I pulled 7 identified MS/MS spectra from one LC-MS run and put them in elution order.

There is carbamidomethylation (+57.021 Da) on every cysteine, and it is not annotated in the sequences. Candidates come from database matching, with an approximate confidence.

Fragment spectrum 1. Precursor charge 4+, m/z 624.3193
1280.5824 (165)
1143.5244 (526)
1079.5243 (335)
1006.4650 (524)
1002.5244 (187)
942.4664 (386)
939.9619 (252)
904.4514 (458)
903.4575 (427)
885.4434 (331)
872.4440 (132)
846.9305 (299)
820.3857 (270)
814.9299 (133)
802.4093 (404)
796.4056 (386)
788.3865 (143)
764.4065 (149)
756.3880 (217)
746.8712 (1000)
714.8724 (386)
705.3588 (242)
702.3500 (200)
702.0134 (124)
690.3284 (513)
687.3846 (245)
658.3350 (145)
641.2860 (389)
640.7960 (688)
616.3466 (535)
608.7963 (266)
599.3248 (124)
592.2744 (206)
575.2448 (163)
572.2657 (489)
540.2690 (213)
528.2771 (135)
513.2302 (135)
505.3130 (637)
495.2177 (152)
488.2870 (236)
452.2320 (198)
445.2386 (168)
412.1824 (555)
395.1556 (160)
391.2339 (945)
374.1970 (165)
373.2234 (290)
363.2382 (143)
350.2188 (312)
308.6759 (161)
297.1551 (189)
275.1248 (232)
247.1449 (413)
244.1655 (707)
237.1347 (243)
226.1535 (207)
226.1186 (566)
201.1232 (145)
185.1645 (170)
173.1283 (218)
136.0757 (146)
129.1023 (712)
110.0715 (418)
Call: KVYPQADTVIVHHWDIM(ox)SNPK - 99%
Peak assignments:
y12++: 746.87
b3: 391.23
y1-H2O: 129.10
y2: 244.17
y10++: 640.80
PQ internal: 226.12
PQAD internal: 412.18
b5: 616.35
y9: 1143.52
y8: 1006.47
y11++: 690.33
y9++: 572.27
y15++: 904.45
b8: 903.46
Imm-H: 110.07
b7: 802.41
y13++: 796.41
y12-CH4SO++: 714.87
y8-CH4SO: 942.47
y9-CH4SO: 1079.52
b8-H2O: 885.44
IVH internal: 350.22
y14++: 846.93
b3-H2O: 373.22
y7: 820.39
y10-CH4SO++: 608.80
y16++: 939.96
b6: 687.38
VH internal: 237.13
y6: 705.36
b4: 488.29
HH internal: 275.12
TV-CO internal: 173.13
y7-CH4SO: 756.39
y9-CH4SO++: 540.27
y2-H2O: 226.15
y5: 592.27
y18+++ isotope: 702.35
b8++: 452.23
PQA internal: 297.16
b9: 1002.52
y4: 445.24
y10: 1280.58
y5-NH3: 575.24
b5++: 308.68
y13-CH4SO++: 764.41
Imm-Y: 136.08
TV internal: 201.12
y11-CH4SO++: 658.34
a3: 363.24
y5-CH4SO: 528.28
PQADT internal: 513.23
y14-CH4SO++: 814.93
y15-CH4SO++: 872.44
y18+++: 702.01

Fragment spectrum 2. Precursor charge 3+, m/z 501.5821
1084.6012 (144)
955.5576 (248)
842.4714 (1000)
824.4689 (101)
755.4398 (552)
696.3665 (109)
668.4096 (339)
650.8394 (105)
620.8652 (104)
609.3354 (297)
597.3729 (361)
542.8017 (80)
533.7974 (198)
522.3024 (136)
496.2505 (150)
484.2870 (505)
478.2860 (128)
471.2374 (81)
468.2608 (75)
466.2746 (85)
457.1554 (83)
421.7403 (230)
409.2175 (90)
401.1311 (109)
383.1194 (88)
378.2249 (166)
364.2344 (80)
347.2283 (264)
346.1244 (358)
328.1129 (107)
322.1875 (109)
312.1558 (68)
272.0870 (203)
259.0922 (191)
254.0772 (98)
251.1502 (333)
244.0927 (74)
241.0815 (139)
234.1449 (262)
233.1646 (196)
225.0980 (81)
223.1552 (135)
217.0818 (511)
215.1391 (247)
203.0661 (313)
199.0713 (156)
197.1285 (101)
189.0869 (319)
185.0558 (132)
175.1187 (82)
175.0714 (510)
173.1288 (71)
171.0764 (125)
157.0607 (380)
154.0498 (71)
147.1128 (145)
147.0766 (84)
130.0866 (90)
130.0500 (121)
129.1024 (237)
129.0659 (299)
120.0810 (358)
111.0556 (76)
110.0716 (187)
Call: N(deam)SSEELSSALHLSK - 99%
Peak assignments:
y8: 842.47
y7: 755.44
SE internal: 217.08
a2: 175.07
y4: 484.29
y5: 597.37
SEE internal: 346.12
y6: 668.41
LH internal: 251.15
SE-CO internal: 189.09
b2: 203.07
y3: 347.23
y2: 234.14
y9: 955.56
y1-H2O: 129.10
y8++: 421.74
b3-H2O: 272.09
y10-H2O++: 533.80
EE internal: 259.09
Imm-H: 110.07
y7++: 378.22
SE-H2O internal: 199.07
y1: 147.11
y10: 1084.60
EE-H2O internal: 241.08
LH-CO internal: 223.16
b2-H2O: 185.06
y9++: 478.29
ALH internal: 322.19
b4-H2O: 401.13
SEE-H2O internal: 328.11
y12++: 650.84
y8-H2O: 824.47
y1-NH3: 130.09
SALH internal: 409.22
y4-H2O: 466.27
LHL internal: 364.23
y10++: 542.80

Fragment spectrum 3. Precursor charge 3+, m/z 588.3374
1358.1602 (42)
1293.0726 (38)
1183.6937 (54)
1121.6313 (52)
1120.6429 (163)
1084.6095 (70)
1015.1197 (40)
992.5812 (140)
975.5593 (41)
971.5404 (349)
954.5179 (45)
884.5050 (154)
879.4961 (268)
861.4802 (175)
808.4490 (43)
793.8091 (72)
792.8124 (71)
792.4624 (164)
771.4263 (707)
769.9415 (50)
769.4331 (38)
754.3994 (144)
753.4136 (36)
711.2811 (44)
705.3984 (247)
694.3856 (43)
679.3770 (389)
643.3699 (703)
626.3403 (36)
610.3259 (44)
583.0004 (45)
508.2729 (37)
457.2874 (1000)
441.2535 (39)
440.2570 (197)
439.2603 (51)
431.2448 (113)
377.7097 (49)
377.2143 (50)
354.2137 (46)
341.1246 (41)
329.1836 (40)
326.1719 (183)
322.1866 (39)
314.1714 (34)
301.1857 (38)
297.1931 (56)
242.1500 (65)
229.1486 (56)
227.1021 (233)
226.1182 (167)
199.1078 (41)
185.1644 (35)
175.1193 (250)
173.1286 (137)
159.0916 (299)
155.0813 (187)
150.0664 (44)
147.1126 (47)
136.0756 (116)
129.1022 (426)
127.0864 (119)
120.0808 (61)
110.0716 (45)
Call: GPAKPEVLSIQWPGKR - 99%
Peak assignments:
y4: 457.29
y6: 771.43
y5: 643.37
b7: 679.38
y8: 971.54
Imm-W: 159.09
b9: 879.50
y1: 175.12
y12++: 705.40
PE internal: 227.10
b9++: 440.26
b2: 155.08
PEV internal: 326.17
b9-H2O: 861.48
b3: 226.12
b8: 792.46
b11: 1120.64
y7: 884.51
y6-NH3: 754.40
b10: 992.58
a2: 127.09
b9-H2O++: 431.24
IQ internal: 242.15
y4++: 229.15
PAK internal: 297.19
y10: 1183.69
y6-NH3++: 377.71
b4: 354.21
y8-NH3: 954.52
PE-CO internal: 199.11
b10-NH3: 975.56
SIQ internal: 329.18
y5++: 322.19
y5-NH3: 626.34

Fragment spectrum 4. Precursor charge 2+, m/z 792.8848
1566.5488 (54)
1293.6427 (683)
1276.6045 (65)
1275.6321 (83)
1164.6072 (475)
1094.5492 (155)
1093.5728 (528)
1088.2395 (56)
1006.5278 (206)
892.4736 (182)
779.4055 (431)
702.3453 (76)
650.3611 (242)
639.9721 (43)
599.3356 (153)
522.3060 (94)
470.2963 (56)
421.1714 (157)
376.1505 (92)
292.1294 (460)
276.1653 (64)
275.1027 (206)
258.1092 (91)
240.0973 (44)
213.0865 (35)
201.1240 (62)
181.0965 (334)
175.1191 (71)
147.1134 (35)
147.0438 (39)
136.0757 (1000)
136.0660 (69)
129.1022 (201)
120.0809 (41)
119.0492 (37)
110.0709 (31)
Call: YQEASNLEQFVTR - 99%
Peak assignments:
Imm-Y: 136.08
y11: 1293.64
y9: 1093.57
y10: 1164.61
b2: 292.13
y6: 779.41
y5: 650.36
y8: 1006.53
b2-NH3: 275.10
y7: 892.47
b3: 421.17
y4: 522.31
QE internal: 258.11
y11-H2O: 1275.63
y12-H2O++: 702.35
y1: 175.12
y11-NH3: 1276.60
y2: 276.17
VT internal: 201.12
QE-H2O internal: 240.10
Imm-F: 120.08

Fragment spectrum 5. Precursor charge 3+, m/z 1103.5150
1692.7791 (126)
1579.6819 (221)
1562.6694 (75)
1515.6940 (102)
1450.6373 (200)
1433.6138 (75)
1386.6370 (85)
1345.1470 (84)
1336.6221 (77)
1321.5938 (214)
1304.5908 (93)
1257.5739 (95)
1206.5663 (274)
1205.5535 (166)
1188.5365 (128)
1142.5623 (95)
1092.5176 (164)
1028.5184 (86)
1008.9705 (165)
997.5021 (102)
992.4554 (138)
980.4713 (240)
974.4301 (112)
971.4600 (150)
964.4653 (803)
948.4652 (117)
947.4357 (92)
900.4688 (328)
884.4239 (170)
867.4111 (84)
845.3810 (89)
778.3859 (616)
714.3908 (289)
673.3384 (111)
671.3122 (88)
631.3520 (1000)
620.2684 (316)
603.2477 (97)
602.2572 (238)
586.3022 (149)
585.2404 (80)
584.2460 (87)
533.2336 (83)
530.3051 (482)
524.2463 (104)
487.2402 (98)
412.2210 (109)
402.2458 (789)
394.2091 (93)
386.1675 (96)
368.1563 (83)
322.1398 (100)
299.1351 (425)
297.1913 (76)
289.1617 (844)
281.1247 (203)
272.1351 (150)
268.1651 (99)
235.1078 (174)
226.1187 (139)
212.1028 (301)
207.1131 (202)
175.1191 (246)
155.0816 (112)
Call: SFSPNSPQFNVSGPGLLEEDNQWM(ox)TQINR - 99%
Peak assignments:
y5: 631.35
y2: 289.16
y7: 964.47
y3: 402.25
y6: 778.39
y4: 530.31
SPN internal: 299.14
y7-CH4SO: 900.47
b6: 620.27
PN internal: 212.10
y6-CH4SO: 714.39
y9: 1206.57
y1: 175.12
y16++: 980.47
b6-H2O: 602.26
y12: 1579.68
y10: 1321.59
SPN-H2O internal: 281.12
a2: 207.11
y11: 1450.64
b2: 235.11
b11: 1205.55
y17++: 1008.97
y8: 1092.52
y2-NH3: 272.14
y16-H2O++: 971.46
PQFNV internal: 586.30
PQ internal: 226.12
b9: 992.46
b11-NH3: 1188.54
y13: 1692.78
y16-CH4SO++: 948.47
GP internal: 155.08
b9-H2O: 974.43
PNSPQ internal: 524.25
b3: 322.14
PGL internal: 268.17
SPNS internal: 386.17
y9-CH4SO: 1142.56
y7-NH3: 947.44
b8: 845.38
PNSPQF internal: 671.31
y11-CH4SO: 1386.64
y23++: 1345.15
b5: 533.23
y23-NH3++: 1336.62
y11-NH3: 1433.61

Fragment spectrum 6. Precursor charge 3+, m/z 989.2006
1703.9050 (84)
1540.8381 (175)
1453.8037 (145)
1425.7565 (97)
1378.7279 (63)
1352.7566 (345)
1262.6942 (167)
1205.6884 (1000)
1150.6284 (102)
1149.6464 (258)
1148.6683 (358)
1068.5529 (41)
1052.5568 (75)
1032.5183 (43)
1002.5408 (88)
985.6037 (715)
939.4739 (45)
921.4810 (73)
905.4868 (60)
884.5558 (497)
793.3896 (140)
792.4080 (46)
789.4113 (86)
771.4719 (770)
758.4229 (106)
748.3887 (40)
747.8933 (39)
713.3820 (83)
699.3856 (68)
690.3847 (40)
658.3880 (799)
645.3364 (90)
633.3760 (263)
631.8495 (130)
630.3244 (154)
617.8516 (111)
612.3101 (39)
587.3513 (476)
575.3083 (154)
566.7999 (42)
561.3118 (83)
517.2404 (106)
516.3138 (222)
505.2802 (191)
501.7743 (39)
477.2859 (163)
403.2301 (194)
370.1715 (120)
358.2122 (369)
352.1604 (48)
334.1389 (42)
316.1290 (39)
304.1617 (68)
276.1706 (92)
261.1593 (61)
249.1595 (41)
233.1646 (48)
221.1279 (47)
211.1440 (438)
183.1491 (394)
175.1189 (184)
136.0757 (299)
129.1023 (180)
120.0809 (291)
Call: PLFFKPGSQFLYSTFGYTLLAAIVER - 99%
Peak assignments:
y11: 1205.69
y6: 658.39
y7: 771.47
y9: 985.60
y8: 884.56
y5: 587.35
b2: 211.14
a2: 183.15
b3: 358.21
y10: 1148.67
y12: 1352.76
Imm-Y: 136.08
Imm-F: 120.08
b5: 633.38
y4: 516.31
y3: 403.23
b4: 505.28
y1: 175.12
y14: 1540.84
b11: 1262.69
a4: 477.29
b10++: 575.31
PGSQFL internal: 630.32
y13: 1453.80
b11++: 631.85
PGSQ internal: 370.17
PGSQF internal: 517.24
b12: 1425.76
FK internal: 276.17
b9: 1002.54
y15: 1703.91
b12++: 713.38
y2: 304.16
LF internal: 261.16
LF-CO internal: 233.16
b18-H2O++: 1032.52
b10-NH3++: 566.80
b13-NH3++: 748.39
b9++: 501.77
b13-H2O++: 747.89

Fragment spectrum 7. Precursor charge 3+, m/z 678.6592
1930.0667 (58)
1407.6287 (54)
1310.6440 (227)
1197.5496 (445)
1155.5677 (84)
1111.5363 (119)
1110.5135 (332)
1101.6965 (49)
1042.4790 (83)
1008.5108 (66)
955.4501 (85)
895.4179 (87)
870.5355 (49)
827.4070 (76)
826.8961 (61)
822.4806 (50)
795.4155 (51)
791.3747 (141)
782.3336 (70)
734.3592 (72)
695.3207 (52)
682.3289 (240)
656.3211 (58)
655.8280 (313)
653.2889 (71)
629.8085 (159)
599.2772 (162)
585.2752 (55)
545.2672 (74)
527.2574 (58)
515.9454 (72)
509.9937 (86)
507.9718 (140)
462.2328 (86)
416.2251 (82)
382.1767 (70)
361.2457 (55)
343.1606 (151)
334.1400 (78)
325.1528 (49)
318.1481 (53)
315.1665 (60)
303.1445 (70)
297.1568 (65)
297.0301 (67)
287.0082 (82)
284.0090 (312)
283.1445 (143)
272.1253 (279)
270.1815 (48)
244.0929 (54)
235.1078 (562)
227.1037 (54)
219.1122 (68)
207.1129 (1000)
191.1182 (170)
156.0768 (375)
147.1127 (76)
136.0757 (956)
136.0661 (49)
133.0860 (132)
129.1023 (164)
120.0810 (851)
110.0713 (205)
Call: AYFADGVLSGEELHELFH - 99%
Peak assignments:
a2: 207.11
Imm-Y: 136.08
Imm-F: 120.08
b2: 235.11
y10: 1197.55
y1: 156.08
b11: 1110.51
y11++: 655.83
DGV internal: 272.13
y5: 682.33
y11: 1310.64
Imm-H: 110.07
FA-CO internal: 191.12
y10++: 599.28
ADGV internal: 343.16
y14++: 791.37
y3: 416.23
FAD internal: 334.14
y4: 545.27
y2: 303.14
b3: 382.18
FA internal: 219.11
y15++: 826.90
y8++: 527.26
ADG internal: 244.09
y6: 795.42
GVL internal: 270.18

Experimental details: The sample originates from Homo sapiens. Fragmentation was done with HCD.